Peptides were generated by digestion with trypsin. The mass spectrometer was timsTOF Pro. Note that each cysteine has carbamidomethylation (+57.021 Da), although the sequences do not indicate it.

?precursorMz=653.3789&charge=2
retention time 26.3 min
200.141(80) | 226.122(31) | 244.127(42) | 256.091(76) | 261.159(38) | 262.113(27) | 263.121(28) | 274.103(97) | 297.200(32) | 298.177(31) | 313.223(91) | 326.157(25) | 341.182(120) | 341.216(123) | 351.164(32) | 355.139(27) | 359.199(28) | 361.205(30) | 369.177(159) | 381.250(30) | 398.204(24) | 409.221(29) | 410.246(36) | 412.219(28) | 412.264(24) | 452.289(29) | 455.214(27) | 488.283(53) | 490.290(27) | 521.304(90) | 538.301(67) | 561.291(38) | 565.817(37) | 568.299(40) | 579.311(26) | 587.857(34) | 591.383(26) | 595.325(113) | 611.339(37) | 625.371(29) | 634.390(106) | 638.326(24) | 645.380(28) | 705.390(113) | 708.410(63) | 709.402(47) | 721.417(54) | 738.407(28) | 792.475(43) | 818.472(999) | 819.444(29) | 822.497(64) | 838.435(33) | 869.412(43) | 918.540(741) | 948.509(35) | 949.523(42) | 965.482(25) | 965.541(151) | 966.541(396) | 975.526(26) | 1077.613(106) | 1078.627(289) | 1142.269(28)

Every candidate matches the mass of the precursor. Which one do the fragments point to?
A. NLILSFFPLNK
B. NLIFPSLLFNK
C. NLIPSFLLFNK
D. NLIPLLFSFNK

Best fit: B
Matched b and y ions stand at 4 for A, 9 for B, 6 for C and 4 for D.

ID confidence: 99%
What each peak is:
* 261.16 = y2
* 521.30 = y4
* 634.39 = y5
* 721.42 = y6
* 818.47 = y7
* 965.54 = y8
* 1078.63 = y9
* 341.22 = b3
* 488.28 = b4
* 244.13 = y2-NH3
* 948.51 = y8-NH3
* 200.14 = a2
* 313.22 = a3
* 298.18 = int(PSL)
Probable co-eluting peptide: ADSIPLLGPFFK, 2+, precursor 652.86. Ions: b3 274.10, y4 538.30, y5 595.33, y8 918.54